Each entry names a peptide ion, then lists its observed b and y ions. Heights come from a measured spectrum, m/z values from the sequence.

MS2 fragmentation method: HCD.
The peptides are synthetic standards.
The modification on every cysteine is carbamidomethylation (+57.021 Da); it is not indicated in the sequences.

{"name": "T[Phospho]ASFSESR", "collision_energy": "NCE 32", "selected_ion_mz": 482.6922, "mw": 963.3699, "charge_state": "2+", "data": {"175.119": [0.07, "y1"], "253.058": [0.04, "b2"], "262.151": [0.30, "y2"], "313.151": [0.02, "y5++"], "391.194": [0.18, "y3"], "392.185": [0.01, "y7++"], "478.226": [1.00, "y4"], "625.294": [0.43, "y5"], "712.326": [0.23, "y6"], "783.363": [0.09, "y7"]}}

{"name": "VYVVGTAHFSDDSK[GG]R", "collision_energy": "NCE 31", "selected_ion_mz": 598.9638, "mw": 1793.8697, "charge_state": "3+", "data": {"175.119": [0.03, "y1"], "263.139": [0.56, "b2"], "362.207": [0.14, "b3"], "504.289": [0.09, "y3"], "553.255": [0.18, "y8++"], "588.773": [0.08, "y9++"], "619.316": [0.06, "y4"], "639.297": [0.06, "y10++"], "667.808": [0.60, "y11++"], "717.342": [0.77, "y12++"], "734.343": [0.04, "y5"], "766.876": [1.00, "y13++"], "821.375": [0.18, "y6"], "848.408": [0.23, "y14++"], "968.443": [0.21, "y7"], "1105.502": [0.08, "y8"], "1176.539": [0.02, "y9"], "1334.608": [0.03, "y11"]}}

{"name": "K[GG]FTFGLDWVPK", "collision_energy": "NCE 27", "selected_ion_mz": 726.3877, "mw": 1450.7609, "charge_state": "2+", "data": {"147.113": [0.10, "y1"], "244.166": [1.00, "y2"], "390.214": [0.35, "b2"], "491.261": [0.22, "b3"], "529.313": [0.10, "y4"], "638.330": [0.12, "b4"], "644.340": [0.11, "y5"], "814.446": [0.23, "y7"], "923.462": [0.13, "b7"], "961.514": [0.30, "y8"], "1062.562": [0.72, "y9"], "1208.610": [0.70, "b9"], "1209.630": [0.43, "y10"]}}

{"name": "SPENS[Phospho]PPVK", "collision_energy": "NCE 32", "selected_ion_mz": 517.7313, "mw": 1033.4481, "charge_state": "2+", "data": {"147.113": [0.37, "y1"], "185.092": [0.25, "b2"], "246.181": [0.04, "y2"], "314.135": [0.09, "b3"], "343.234": [0.08, "y3"], "440.287": [0.73, "y4"], "474.215": [1.00, "y8++"], "607.285": [0.09, "y5"], "721.328": [0.17, "y6"], "850.371": [0.17, "y7"], "947.423": [0.05, "y8"]}}

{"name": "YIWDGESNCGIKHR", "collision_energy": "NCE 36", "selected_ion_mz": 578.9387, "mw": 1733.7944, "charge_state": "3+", "data": {"175.119": [0.93, "y1"], "277.155": [0.27, "b2"], "312.178": [0.74, "y2"], "385.708": [0.07, "y6++"], "440.273": [0.56, "y3"], "442.730": [0.08, "y7++"], "486.246": [0.39, "y8++"], "553.357": [0.06, "y4"], "579.278": [1.00, "y10++"], "610.378": [0.46, "y5"], "636.791": [0.64, "y11++"], "712.319": [0.06, "b12++"], "729.831": [0.34, "y12++"], "770.409": [0.41, "y6"], "884.452": [0.36, "y7"], "971.484": [0.62, "y8"], "1157.548": [0.33, "y10"], "1272.575": [0.24, "y11"]}}

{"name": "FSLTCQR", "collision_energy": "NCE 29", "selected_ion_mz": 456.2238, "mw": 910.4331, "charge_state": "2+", "data": {"175.119": [0.09, "y1"], "235.108": [0.29, "b2"], "303.178": [0.03, "y2"], "339.174": [0.04, "y5++"], "463.208": [0.31, "y3"], "564.256": [1.00, "y4"], "677.340": [0.92, "y5"], "764.372": [0.86, "y6"]}}

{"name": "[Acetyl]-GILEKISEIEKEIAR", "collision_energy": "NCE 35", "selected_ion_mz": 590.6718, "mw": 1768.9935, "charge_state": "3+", "data": {"175.119": [0.27, "y1"], "213.123": [0.70, "b2"], "246.156": [0.15, "y2"], "308.692": [0.24, "y5++"], "326.207": [0.49, "b3"], "359.240": [0.43, "y3"], "373.214": [0.07, "y6++"], "429.756": [0.24, "y7++"], "455.250": [0.24, "b4"], "488.283": [0.95, "y4"], "494.277": [0.05, "y8++"], "537.793": [0.52, "y9++"], "594.335": [0.60, "y10++"], "616.378": [0.99, "y5"], "658.383": [1.00, "y11++"], "696.429": [0.22, "b6"], "722.904": [0.86, "y12++"], "745.420": [0.95, "y6"], "779.446": [0.58, "y13++"], "783.461": [0.10, "b7"], "858.504": [0.27, "y7"], "912.504": [0.19, "b8"], "987.547": [0.19, "y8"], "1074.579": [0.73, "y9"], "1187.663": [0.29, "y10"]}}

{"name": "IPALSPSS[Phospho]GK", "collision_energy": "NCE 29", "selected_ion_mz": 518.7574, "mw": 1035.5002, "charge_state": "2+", "data": {"147.113": [0.30, "y1"], "211.144": [0.83, "b2"], "282.181": [0.60, "b3"], "395.265": [0.12, "b4"], "462.215": [1.00, "y9++"], "555.217": [0.09, "y5"], "642.249": [0.23, "y6"], "755.333": [0.16, "y7"], "826.371": [0.31, "y8"], "923.423": [0.35, "y9"]}}

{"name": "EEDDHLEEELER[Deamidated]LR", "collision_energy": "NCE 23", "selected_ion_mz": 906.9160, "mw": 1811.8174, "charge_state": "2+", "data": {"175.119": [0.36, "y1"], "288.203": [0.18, "y2"], "445.288": [0.35, "y3"], "574.331": [0.18, "y4"], "626.205": [0.51, "b5"], "662.846": [0.77, "y10++"], "687.415": [0.36, "y5"], "720.360": [0.66, "y11++"], "739.289": [1.00, "b6"], "777.873": [0.70, "y12++"], "816.457": [0.18, "y6"], "842.395": [0.21, "y13++"], "868.332": [0.67, "b7"], "945.500": [0.38, "y7"], "997.375": [0.19, "b8"], "1074.543": [0.98, "y8"], "1126.417": [0.29, "b9"], "1187.627": [0.49, "y9"], "1638.713": [0.14, "b13"]}}

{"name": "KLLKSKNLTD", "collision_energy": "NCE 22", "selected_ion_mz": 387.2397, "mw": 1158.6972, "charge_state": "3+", "data": {"134.045": [0.96, "y1"], "235.092": [0.22, "y2"], "242.186": [0.08, "b2"], "339.177": [0.03, "y6++"], "349.750": [0.01, "b6++"], "355.270": [0.06, "b3"], "403.224": [0.04, "y7++"], "406.771": [0.03, "b7++"], "459.766": [0.18, "y8++"], "463.313": [0.27, "b8++"], "483.365": [0.05, "b4"], "513.837": [1.00, "b9++"], "516.308": [0.46, "y9++"], "590.314": [0.02, "y5"], "677.346": [0.06, "y6"], "805.441": [0.02, "y7"]}}